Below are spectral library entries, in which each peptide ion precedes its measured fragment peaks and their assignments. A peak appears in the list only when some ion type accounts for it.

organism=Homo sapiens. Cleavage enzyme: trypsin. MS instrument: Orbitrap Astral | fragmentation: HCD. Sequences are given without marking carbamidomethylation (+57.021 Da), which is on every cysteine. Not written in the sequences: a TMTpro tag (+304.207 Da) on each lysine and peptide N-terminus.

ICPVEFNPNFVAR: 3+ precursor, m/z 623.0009
120.081 (45)[immonium F] 175.118 (22)[y1] 229.129 (6)[y2-17] 246.156 (5)[y2] 345.227 (8)[y3]
359.170 (6)[int. FNP] 418.297 (67)[b1] 458.238 (8)[int. PNFV] 578.327 (100)[b2] 589.311 (6)[y5-17]
606.344 (15)[y5] 686.357 (16)[y6-17] 703.386 (55)[y6] 817.433 (10)[y7] 903.491 (23)[b5]
964.500 (13)[y8] 1093.531 (16)[y9]
Reliability: 0.99